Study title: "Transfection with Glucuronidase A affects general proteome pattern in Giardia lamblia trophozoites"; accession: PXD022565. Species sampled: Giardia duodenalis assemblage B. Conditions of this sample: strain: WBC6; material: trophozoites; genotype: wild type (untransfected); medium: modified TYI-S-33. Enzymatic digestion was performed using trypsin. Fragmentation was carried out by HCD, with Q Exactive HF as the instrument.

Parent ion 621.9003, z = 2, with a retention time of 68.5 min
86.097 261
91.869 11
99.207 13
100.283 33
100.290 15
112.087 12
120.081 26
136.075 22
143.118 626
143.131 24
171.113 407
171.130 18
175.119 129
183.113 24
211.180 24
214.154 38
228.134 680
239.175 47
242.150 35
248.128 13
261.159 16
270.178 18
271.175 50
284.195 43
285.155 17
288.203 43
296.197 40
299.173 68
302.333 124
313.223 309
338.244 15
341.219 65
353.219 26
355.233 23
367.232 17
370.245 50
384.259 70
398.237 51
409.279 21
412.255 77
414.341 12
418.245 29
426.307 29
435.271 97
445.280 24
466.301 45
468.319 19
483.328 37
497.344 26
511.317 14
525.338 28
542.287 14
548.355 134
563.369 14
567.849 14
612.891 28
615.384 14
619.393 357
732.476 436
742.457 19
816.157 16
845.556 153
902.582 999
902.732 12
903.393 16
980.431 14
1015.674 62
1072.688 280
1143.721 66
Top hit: VAGIGLLALFLR (0.99)
Formula: C60H103N15O13
Mass error: +0.1 ppm
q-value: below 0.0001
Source protein: SSU ribosomal protein S12P/S23 (QR46_3110, A0A132NS75)
Observed mass: 1241.786 Da
Stretches of unproven order: none
Identified fragments: y8 = 902.582, b3 = 228.134, a2 = 143.118, y6 = 732.476, b2 = 171.113, y5 = 619.393, a4 = 313.223, y10 = 1072.688, Imm-L/I = 86.097, y7 = 845.556, y4 = 548.355, y1 = 175.119, y3 = 435.271, int(AGIG) = 299.173, y11 = 1143.721, b4 = 341.219, y9 = 1015.674, b5 = 398.237, y2-NH3 = 271.175, a5 = 370.245, int(IGL) = 284.195, y2 = 288.203, int(AGI) = 242.150, y3-NH3 = 418.245, precursor-H2O^2+ = 612.891, Imm-F = 120.081, int(LALF) = 445.280, int(GLLA) = 355.233, int(LF) = 261.159, Imm-R-NH3 = 112.087